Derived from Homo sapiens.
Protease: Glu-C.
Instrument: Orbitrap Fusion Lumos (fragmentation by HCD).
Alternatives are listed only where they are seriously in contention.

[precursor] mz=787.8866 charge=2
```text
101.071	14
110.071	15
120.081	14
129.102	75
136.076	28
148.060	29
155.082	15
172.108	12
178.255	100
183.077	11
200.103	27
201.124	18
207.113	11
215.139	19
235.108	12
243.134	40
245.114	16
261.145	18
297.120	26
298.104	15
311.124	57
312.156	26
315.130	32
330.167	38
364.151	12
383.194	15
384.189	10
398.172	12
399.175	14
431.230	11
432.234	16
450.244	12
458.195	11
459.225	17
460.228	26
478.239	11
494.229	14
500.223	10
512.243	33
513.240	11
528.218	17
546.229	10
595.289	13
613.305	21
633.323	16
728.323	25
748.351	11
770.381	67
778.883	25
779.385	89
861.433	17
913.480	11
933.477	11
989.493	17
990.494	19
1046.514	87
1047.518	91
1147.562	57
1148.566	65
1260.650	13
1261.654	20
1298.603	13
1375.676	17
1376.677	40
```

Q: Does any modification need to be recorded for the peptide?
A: Modifications to report: none.

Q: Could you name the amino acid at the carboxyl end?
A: Glutamate, symbol E.

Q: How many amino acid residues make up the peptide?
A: The peptide has 15 residues.

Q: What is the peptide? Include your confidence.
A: QADLTGGALDRSELE (99%)

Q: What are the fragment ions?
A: {"101.071": "a1", "148.060": "y1", "172.108": "a2", "183.077": "b2-NH3", "200.103": "b2", "243.134": "y2-H2O", "261.145": "y2", "297.120": "b3-H2O", "298.104": "b3-NH3", "312.156": "DLT-H2O internal", "315.130": "b3", "330.167": "DLT internal", "633.323": "y5", "748.351": "y6", "778.883": "prec-H2O 2+", "861.433": "y7", "989.493": "y9", "990.494": "y9 13C", "1046.514": "y10", "1047.518": "y10 13C", "1147.562": "y11", "1148.566": "y11 13C", "1260.650": "y12", "1375.676": "y13"}

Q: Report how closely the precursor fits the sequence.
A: Calculated m/z 787.8865 implies an error of +0.2 ppm.

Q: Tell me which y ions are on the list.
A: y1, y2, y5, y6, y7, y9, y10, y11, y12 and y13.

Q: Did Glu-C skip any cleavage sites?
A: Cleavage did not occur after E13; the total is 1.

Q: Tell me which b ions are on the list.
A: b2 and b3.